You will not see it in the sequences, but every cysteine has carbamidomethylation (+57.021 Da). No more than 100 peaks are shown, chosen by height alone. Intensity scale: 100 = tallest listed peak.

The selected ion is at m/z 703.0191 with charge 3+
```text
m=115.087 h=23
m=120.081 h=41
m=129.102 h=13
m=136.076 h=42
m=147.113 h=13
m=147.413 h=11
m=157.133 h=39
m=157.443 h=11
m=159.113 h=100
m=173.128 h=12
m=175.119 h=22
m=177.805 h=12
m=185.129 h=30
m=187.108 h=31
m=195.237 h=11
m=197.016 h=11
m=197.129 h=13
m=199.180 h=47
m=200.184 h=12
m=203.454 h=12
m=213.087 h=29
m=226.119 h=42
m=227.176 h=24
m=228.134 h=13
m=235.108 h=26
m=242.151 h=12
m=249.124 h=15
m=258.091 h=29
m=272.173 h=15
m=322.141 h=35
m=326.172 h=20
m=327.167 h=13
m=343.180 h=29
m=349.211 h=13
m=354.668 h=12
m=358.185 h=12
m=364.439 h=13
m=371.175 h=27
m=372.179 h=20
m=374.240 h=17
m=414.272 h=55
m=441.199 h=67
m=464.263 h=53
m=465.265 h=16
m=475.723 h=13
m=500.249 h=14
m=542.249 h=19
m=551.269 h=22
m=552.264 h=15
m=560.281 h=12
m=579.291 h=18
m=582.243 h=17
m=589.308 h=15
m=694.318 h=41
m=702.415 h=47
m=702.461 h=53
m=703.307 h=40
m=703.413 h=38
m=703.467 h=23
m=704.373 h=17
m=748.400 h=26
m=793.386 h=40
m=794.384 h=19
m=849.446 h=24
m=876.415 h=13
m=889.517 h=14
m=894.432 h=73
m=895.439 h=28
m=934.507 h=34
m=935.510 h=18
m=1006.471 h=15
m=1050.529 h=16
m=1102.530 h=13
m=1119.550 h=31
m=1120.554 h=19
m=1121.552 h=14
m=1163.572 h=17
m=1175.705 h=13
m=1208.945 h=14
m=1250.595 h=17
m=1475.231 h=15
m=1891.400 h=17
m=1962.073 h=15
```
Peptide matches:
1) IIGYTPDLDPQTVDDAFAR (highly likely, 90%)
Modifications: none | Formula: C94H143N23O32 | Calculated mass: 2106.0269 Da | Observed mass: 2106.035 Da
Explained peaks: imm(F) at 120.08, imm(Y) at 136.08, y1 at 175.12, a2 at 199.18, a2 iso1 at 200.18, b2 at 227.18, int GYT at 322.14, int PDL at 326.17, int PQT at 327.17, int PDLD at 441.20, y4 at 464.26, y4 iso1 at 465.27, y10-H2O++ at 551.27, y10++ at 560.28, y5 at 579.29, y6 at 694.32, y7 at 793.39, y7 iso1 at 794.38, y8 at 894.43, y8 iso1 at 895.44, y10 at 1119.55, y10 iso1 at 1120.55, y10 iso2 at 1121.55
Likely co-fragmented peptide: ALEWLGGIDTGGSTGYNPGLK (3+, m/z 702.69): y1 at 147.11, b2 at 185.13, y4 at 414.27, b4 at 500.25, y7 at 748.40, y8 at 849.45, y11 at 1050.53

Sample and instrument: Digestion protease: trypsin. Recorded on Q Exactive.